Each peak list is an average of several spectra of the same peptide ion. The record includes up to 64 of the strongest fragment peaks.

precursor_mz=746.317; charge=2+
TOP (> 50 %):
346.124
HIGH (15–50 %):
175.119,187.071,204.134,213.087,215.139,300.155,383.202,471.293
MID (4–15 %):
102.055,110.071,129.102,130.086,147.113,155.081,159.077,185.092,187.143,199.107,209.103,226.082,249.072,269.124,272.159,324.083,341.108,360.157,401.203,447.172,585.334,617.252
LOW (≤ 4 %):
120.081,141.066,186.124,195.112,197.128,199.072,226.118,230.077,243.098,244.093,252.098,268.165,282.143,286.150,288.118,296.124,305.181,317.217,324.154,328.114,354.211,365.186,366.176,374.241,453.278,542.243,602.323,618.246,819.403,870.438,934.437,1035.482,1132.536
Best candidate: EN(deam)DPTN(deam)SM(ox)NPGIGK
Assignment confidence: confident
Modifications: deamidation on N2, deamidation on N6 and oxidation on M8
Bond coverage: 10 of 13
From protein: Quinone-dependent D-lactate dehydrogenase (dld, P06149)
Protein's organism: Escherichia coli
Order not shown by the fragments: E1-D3, S7-M8
Fragment assignments: {"y1": 147.11, "y2": 204.13, "y3": 317.22, "y4": 374.24, "y5": 471.29, "y6": 585.33, "y8": 819.40, "y9": 934.44, "y10": 1035.48, "y11": 1132.54, "y1-H2O": 129.10, "y1-NH3": 130.09, "y2-H2O": 186.12, "y8-H2O²⁺": 401.20, "y9-CH4SO": 870.44, "a1": 102.06}

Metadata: Organism(s): Escherichia coli. Fragmented using HCD.